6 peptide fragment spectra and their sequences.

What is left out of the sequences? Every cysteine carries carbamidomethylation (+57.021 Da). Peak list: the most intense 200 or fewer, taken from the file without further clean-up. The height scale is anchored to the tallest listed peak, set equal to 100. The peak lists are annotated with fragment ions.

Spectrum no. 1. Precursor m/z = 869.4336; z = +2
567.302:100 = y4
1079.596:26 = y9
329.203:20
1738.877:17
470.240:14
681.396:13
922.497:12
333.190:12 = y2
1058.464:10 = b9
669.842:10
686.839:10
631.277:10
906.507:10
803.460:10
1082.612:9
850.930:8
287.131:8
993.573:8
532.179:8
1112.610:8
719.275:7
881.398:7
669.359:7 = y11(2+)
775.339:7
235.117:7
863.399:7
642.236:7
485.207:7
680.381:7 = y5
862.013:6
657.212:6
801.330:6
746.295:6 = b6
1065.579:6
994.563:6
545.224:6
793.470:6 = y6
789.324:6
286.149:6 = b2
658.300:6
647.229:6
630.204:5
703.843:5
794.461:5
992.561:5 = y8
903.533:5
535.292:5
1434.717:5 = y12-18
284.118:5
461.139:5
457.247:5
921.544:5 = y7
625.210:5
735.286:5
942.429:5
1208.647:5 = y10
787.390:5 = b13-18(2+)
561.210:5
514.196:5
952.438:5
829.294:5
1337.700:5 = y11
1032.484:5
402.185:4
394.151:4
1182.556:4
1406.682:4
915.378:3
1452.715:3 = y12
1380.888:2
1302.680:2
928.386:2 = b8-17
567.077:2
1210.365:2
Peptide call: VWDEESAQLLPHWK, 0.99
Intensity explained: 36%
Protein's organism: Mus musculus
Residues the ladder does not order: V1-W2, P11-H12, W13-K14

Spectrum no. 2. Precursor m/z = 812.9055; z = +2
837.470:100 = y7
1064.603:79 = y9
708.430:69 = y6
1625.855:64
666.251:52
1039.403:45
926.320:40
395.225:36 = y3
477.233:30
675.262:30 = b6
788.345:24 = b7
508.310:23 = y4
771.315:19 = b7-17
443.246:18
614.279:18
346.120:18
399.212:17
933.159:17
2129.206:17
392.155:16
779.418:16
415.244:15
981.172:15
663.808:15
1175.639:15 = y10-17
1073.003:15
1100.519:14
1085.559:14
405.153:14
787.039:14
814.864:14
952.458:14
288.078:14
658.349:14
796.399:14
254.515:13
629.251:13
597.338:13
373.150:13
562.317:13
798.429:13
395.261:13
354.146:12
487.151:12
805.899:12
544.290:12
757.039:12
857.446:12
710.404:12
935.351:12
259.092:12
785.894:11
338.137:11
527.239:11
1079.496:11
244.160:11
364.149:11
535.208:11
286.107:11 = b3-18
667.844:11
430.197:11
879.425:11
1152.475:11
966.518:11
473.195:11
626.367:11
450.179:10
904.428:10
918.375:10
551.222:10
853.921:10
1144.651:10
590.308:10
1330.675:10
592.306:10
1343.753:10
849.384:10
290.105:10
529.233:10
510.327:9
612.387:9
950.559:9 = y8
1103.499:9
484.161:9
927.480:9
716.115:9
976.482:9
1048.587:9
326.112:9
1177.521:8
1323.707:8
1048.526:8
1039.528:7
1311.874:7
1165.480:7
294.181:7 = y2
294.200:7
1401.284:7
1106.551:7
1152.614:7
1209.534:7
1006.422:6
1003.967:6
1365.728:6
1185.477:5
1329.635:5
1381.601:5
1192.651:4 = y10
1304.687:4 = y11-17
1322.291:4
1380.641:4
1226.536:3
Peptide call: SSEEQNLESLITFK, 0.99
Intensity explained: 26%
Protein's organism: Mus musculus
Residues the ladder does not order: S1-E4, S9-L10, F13-K14

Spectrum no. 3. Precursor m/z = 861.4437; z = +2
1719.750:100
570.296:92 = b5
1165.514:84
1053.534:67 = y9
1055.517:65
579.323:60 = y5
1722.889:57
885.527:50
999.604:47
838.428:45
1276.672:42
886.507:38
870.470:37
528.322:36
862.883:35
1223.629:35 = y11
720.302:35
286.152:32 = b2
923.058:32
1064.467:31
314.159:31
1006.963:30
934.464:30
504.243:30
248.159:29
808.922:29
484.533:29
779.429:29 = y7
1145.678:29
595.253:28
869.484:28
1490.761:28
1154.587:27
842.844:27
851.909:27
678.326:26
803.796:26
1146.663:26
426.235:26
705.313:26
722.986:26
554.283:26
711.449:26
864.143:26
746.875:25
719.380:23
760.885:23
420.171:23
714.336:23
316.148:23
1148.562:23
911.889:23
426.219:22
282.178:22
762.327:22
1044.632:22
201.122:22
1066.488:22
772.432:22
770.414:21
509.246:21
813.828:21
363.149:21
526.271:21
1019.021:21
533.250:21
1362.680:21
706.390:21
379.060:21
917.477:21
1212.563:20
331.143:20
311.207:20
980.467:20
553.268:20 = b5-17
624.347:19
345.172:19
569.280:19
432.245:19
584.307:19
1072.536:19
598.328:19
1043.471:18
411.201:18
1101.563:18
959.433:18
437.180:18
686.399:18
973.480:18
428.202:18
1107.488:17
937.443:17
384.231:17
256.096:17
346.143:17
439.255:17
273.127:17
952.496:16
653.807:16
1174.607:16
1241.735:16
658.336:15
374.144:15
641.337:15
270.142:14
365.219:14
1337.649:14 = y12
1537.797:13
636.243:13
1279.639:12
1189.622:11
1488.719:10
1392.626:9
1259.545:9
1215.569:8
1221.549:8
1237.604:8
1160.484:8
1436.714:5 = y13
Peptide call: WVVNAVNCSLFSAVR, 0.90
Intensity explained: 12%
Protein's organism: Mus musculus
Residues the ladder does not order: W1-V2, N7-C8, S9-L10, F11-R15

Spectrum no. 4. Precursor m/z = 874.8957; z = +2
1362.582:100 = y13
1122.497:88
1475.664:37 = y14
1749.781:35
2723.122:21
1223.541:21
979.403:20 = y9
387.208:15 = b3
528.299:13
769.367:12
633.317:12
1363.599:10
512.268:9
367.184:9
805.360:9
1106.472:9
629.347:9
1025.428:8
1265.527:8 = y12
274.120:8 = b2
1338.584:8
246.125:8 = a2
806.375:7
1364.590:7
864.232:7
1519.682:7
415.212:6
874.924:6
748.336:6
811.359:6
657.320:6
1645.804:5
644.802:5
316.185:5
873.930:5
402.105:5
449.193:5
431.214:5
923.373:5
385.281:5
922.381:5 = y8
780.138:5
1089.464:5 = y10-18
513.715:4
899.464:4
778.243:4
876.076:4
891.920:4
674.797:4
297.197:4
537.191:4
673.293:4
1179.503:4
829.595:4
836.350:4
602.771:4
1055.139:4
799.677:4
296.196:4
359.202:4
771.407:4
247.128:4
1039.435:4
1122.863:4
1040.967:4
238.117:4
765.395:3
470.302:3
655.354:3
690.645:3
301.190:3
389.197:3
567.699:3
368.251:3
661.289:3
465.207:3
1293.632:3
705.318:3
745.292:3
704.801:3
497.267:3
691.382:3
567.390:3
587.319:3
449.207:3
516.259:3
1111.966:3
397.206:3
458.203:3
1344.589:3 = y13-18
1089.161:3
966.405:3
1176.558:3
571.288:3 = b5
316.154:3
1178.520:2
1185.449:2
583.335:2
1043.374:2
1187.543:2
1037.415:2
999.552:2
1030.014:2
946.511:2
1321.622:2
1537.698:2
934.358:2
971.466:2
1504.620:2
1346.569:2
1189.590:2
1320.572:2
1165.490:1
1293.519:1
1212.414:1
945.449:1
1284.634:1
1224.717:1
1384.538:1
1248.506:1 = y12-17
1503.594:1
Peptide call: CLLPSAQGSCGDWAAR, 0.90
Intensity explained: 26%
Protein's organism: Mus musculus
Residues the ladder does not order: C1-L2, A6-Q7, S9-R16

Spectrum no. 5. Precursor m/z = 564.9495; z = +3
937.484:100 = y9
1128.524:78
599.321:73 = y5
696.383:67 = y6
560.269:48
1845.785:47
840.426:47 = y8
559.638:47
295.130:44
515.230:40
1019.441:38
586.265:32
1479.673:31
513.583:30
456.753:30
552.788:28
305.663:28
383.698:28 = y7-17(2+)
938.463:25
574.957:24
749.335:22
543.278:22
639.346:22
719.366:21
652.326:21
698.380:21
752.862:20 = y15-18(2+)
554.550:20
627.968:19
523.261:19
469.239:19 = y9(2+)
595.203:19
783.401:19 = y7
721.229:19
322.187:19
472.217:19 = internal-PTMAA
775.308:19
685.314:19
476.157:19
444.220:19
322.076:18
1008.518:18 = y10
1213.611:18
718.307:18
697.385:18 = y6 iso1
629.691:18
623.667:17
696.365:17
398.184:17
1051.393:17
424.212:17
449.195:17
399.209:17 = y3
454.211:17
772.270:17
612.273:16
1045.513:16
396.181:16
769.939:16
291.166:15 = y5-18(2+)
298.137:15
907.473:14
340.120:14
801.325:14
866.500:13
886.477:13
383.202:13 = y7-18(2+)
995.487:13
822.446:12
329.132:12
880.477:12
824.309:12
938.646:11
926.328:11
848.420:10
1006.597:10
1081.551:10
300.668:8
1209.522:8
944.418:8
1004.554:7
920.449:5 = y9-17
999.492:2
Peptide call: AVNPTMAAPGSPSLSHR, 0.90
Intensity explained: 26%
Protein's organism: Mus musculus
Residues the ladder does not order: A1-A7, S13-L14, S15-R17

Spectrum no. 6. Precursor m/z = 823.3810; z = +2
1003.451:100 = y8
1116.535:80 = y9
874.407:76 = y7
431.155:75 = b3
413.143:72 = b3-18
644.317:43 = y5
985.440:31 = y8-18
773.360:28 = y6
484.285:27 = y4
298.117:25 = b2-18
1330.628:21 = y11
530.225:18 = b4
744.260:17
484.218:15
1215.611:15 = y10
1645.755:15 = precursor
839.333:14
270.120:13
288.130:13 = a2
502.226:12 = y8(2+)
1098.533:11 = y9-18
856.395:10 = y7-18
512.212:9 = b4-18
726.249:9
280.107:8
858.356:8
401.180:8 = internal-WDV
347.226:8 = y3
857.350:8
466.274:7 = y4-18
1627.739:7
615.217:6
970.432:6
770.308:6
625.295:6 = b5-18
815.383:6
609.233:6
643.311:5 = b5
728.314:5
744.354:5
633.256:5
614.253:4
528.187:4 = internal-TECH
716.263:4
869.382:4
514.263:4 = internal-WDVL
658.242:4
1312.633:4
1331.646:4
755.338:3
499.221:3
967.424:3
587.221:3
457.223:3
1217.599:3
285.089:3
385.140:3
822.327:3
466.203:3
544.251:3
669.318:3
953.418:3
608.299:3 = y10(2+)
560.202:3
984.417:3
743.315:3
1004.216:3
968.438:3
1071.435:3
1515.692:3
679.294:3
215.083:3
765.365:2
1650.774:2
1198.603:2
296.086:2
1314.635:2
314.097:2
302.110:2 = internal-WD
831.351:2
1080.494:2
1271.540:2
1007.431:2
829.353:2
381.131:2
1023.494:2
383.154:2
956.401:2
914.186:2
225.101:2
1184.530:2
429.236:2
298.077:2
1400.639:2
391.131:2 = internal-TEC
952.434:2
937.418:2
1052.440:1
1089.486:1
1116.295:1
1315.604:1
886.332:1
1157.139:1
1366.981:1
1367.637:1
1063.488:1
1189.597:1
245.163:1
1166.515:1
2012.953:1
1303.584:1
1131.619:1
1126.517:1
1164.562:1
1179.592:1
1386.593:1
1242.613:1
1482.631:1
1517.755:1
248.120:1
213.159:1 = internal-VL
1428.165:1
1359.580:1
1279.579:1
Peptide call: EWDVLETECHSLK, 0.99
Intensity explained: 71%
Protein's organism: Mus musculus
Residues the ladder does not order: E1-W2, S11-K13

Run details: Derived from Mus musculus. The enzyme used for digestion was trypsin. Data were collected on timsTOF Pro. Multiply charged fragments may be listed at their singly charged m/z, since the data were charge-deconvoluted.